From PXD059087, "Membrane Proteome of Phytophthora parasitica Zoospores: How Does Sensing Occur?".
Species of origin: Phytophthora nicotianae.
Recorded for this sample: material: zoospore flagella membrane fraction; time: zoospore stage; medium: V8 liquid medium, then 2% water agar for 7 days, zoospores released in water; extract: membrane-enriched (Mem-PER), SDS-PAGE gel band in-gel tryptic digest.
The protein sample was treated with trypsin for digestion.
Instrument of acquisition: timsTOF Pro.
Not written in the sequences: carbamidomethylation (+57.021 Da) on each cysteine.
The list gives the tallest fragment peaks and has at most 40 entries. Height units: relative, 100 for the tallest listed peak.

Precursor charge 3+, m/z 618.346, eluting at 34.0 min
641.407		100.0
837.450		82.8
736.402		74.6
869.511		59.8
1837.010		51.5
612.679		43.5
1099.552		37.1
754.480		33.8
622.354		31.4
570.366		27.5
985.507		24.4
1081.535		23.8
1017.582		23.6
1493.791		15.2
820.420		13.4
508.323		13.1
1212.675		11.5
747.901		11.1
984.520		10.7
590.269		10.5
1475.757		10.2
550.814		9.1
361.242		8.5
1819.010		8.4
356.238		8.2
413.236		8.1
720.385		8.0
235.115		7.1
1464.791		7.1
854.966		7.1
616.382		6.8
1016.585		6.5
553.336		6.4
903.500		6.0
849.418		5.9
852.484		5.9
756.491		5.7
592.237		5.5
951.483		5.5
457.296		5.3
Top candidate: KLNTLAIDFTNNFITK
Probability correct: 99%
Calculated mass: 1852.0094 Da; Intensity explained: 70%; Backbone bonds with an ion: 9 of 15; Protein's organism: Phytophthora nicotianae
Explained peaks:
361.24  y3
508.32  y4
553.34  b5-NH3
570.37  b5
612.68  precursor-NH3^3+
622.35  y5
641.41  b6
736.40  y6
754.48  b7
820.42  y7-NH3
837.45  y7
852.48  b8-NH3
869.51  b8
984.52  y8
1016.59  b9
1081.54  y9-H2O
1099.55  y9
1475.76  b13-NH3